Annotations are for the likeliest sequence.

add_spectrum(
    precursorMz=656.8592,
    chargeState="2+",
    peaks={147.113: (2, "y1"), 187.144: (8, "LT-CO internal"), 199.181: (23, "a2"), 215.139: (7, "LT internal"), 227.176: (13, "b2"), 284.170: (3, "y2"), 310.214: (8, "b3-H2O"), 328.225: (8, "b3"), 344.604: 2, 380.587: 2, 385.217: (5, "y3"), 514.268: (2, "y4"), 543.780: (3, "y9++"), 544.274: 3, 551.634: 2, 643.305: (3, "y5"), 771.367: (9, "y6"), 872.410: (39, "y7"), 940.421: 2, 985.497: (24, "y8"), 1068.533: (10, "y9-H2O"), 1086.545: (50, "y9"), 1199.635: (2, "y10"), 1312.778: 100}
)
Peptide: ILTLTQEETHK - confident
Mods: none
Molecular formula: C57H97N15O20
Explained intensity: 67%
Bond coverage: 10 of 10
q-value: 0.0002
Protein match: GRIP and coiled-coil domain-containing protein 2-like isoform X1 (LOC113492738, A0A7E5VCZ7)
Residues the ladder does not order: none

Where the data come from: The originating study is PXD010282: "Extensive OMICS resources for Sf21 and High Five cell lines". Species in the dataset: Spodoptera frugiperda and Trichoplusia ni. Experimental condition: strain: High Five; material: cells; extract: tryptic peptides, high pH reversed-phase prefractionated; method: MaxQuant Andromeda peak list, HCD FTMS. Digestion was done with trypsin. Fragment m/z values are singly charged equivalents where a charge could be assigned, and as recorded otherwise.